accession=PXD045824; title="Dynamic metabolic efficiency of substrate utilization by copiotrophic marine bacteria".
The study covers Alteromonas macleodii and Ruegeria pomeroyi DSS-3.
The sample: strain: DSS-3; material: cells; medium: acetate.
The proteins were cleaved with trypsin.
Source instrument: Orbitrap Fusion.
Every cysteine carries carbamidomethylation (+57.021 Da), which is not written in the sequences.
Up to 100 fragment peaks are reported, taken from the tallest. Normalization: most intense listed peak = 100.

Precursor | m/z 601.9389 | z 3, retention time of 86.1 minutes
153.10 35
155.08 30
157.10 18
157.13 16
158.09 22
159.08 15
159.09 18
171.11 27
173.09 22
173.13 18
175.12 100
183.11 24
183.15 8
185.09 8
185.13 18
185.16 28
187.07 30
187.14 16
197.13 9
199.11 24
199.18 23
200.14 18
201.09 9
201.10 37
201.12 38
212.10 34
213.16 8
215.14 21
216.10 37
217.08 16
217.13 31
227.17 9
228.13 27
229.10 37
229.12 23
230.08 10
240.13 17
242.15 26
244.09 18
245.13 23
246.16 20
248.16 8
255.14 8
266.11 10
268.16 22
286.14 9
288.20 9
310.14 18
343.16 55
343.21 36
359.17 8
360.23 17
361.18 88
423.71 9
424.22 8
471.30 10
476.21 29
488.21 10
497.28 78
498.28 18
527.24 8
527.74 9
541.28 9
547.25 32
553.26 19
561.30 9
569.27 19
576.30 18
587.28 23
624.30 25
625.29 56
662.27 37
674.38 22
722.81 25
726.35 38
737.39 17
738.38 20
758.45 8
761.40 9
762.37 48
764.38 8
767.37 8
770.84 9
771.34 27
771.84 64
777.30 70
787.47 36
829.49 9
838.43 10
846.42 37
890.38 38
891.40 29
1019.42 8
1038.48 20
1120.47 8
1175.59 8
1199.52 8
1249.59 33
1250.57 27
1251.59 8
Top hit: VGEGPFPTELDDADGER, very strong, 99%
Modified residues: none; Precursor mass error: -0.6 ppm; Cleavages seen: 13 of 16; Protein's organism: Ruegeria pomeroyi; Measured neutral mass: 1802.795 Da
Fragment annotation:
y1	175.12
y3	361.18
y4	476.21
y5	547.25
y6	662.27
y7	777.30
y8	890.38
y9	1019.42
y10	1120.47
b2	157.10
b3	286.14
b4	343.16
b6	587.28
y1-NH3	158.09
y11-H2O	1199.52
y13-NH3^2	722.81
b6-H2O	569.27
b8-H2O	767.37
int(GEG)	244.09